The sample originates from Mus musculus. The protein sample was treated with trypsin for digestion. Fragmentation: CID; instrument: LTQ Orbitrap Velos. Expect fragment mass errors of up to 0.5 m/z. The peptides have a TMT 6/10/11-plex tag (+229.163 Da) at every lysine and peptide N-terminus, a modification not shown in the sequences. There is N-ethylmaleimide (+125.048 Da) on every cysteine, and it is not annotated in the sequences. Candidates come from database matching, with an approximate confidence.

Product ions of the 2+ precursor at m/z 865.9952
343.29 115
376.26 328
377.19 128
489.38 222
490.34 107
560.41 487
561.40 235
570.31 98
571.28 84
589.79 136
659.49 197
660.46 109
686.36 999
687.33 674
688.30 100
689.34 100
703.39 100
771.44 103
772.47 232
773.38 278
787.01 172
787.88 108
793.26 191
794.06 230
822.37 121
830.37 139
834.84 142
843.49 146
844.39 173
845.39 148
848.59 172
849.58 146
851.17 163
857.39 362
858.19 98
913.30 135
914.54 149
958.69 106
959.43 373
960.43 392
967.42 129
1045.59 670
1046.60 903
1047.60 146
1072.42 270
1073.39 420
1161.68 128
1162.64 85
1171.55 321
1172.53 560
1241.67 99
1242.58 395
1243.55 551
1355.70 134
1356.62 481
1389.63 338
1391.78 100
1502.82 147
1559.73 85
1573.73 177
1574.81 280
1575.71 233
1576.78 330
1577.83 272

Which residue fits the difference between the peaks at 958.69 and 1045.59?
Delta = 86.90; match: serine (S) (residue mass 87.03).

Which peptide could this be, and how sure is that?
LCDSGELVAIK
Reliability: almost certain
Competing matches: none in contention

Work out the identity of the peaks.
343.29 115 b1
376.26 328 y1
377.19 128 none
489.38 222 y2
490.34 107 none
560.41 487 y3
561.40 235 y3 13C
570.31 98 none
571.28 84 b2
589.79 136 none
659.49 197 y4
660.46 109 y4 13C
686.36 999 b3
687.33 674 none
688.30 100 none
689.34 100 none
703.39 100 none
771.44 103 none
772.47 232 y5
773.38 278 b4
787.01 172 none
787.88 108 none
793.26 191 none
794.06 230 none
822.37 121 none
830.37 139 b5
834.84 142 none
843.49 146 none
844.39 173 none
845.39 148 none
848.59 172 none
849.58 146 none
851.17 163 none
857.39 362 prec-H2O 2+
858.19 98 none
913.30 135 none
914.54 149 none
958.69 106 y7
959.43 373 b6
960.43 392 none
967.42 129 none
1045.59 670 y8
1046.60 903 none
1047.60 146 none
1072.42 270 b7
1073.39 420 none
1161.68 128 none
1162.64 85 none
1171.55 321 b8
1172.53 560 none
1241.67 99 none
1242.58 395 b9
1243.55 551 none
1355.70 134 b10
1356.62 481 none
1389.63 338 none
1391.78 100 none
1502.82 147 none
1559.73 85 none
1573.73 177 none
1574.81 280 none
1575.71 233 none
1576.78 330 none
1577.83 272 none

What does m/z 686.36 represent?
Ion b3 is the peak at m/z 686.36: the first 3 residues (LCD), charge 1+.